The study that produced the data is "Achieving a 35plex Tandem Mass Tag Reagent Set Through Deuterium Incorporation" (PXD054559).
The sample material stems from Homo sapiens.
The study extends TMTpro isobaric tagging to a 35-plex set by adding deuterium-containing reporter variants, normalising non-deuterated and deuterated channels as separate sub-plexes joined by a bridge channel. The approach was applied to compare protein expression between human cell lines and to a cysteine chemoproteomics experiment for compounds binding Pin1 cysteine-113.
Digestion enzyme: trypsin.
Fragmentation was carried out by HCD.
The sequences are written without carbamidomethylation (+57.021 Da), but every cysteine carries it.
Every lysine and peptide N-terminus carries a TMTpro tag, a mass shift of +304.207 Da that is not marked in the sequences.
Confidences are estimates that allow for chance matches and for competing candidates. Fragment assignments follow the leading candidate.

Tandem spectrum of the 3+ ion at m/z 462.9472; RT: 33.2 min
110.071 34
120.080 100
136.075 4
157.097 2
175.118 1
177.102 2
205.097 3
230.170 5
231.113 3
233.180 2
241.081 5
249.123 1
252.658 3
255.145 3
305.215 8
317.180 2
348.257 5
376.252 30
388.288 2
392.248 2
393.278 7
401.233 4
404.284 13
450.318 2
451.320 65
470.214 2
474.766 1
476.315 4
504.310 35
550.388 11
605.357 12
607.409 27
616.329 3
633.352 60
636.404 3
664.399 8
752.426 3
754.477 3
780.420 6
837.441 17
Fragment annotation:
451.320,y1 +K
550.388,y2 +V
607.409,y3 +G
754.477,y4 +F
376.252,b1 +A
504.310,b2 +Q
633.352,b3 +E
780.420,b4 +F
837.441,b5 +G
616.329,b3-NH3
348.257,a1
476.315,a2
605.357,a3
752.426,a4
157.097,int. GV
177.102,int. FG-CO
205.097,int. FG
120.080,immonium F
305.215,tag ion
Likeliest peptide: AQEFGVK
Probability: 0.99
Alternative assignments: none found
Calculated monoisotopic mass: 1385.8164 Da; Intensity explained: 79%; Bond coverage: 6 of 6; Protein match: Regulation of nuclear pre-mRNA domain-containing protein 2 (RPRD2, Q5VT52); Species: Homo sapiens; Precursor neutral mass: 1385.820 Da; Stretches of unproven order: none